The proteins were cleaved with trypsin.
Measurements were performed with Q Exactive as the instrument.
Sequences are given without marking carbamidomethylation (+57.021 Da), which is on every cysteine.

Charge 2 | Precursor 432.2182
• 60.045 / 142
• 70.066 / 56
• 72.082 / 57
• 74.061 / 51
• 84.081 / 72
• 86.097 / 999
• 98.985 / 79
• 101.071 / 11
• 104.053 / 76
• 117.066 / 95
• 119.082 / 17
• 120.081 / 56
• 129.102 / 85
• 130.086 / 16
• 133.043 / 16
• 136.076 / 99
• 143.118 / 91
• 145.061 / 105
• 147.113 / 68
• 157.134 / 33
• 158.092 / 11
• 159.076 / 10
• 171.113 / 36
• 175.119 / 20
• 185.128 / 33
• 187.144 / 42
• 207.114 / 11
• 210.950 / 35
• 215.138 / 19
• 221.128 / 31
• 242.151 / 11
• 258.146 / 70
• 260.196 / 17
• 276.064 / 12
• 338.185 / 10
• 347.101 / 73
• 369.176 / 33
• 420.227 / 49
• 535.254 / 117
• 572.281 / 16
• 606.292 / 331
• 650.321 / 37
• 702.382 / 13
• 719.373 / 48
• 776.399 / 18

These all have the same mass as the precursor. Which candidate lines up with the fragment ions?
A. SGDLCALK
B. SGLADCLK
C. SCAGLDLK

B = SGLADCLK. Matching the b and y ions to the spectrum gives 5 for A, 9 for B and 3 for C.

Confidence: 99%
Fragment annotation: y1 (147.11); y2 (260.20); y3 (420.23); y4 (535.25); y5 (606.29); y6 (719.37); y7 (776.40); b2 (145.06); b3 (258.15); y1-H2O (129.10); y1-NH3 (130.09); a1 (60.05); a2 (117.07); int. GL-CO (143.12); int. LA-CO (157.13); int. GL (171.11); int. LA (185.13); int. GLA (242.15); int. DC (276.06); int. ADC (347.10); Imm-K-NH3 (84.08); Imm-L/I (86.10); Imm-C(cam) (133.04)